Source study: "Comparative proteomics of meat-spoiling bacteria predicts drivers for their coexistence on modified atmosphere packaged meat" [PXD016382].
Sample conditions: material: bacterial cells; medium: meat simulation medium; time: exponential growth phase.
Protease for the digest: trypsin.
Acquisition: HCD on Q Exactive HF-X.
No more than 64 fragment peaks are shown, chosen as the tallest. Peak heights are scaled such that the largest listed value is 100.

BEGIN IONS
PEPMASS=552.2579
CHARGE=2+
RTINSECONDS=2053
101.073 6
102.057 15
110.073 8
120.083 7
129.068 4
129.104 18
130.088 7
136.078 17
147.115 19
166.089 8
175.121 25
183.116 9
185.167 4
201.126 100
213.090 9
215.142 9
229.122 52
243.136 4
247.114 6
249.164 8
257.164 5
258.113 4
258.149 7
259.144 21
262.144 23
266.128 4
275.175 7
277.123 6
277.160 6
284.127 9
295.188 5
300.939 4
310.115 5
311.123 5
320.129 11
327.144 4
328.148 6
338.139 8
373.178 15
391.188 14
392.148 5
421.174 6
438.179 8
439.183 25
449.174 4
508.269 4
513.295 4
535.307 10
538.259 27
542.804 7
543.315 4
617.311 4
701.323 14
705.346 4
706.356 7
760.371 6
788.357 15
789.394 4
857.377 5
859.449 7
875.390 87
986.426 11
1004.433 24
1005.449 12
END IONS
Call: VESSYFEDK
Probability correct: 99%
Other contenders: nothing close
Chemical formula: C49H70N10O19; Calculated mass: 1102.4819 Da; Explained intensity: 62%; Bonds covered: 8 of 8; Source protein: Septation ring formation regulator EzrA (ezrA, A0AAW8RAJ8); Residues: 559-567; Organism: Carnobacterium divergens
Ion assignments:
mz,ion
147.115,y1+ +K
262.144,y2+ +D
391.188,y3+ +E
538.259,y4+ +F
701.323,y5+ +Y
788.357,y6+ +S
875.390,y7+ +S
1004.433,y8+ +E
229.122,b2+ +VE
129.104,y1-H2O+
130.088,y1-NH3+
373.178,y3-H2O+
857.377,y7-H2O+
986.426,y8-H2O+
201.126,a2+
277.123,internal FE
320.129,internal SSY-H2O
338.139,internal SSY
392.148,internal FED
102.057,imm E
120.083,imm F
136.078,imm Y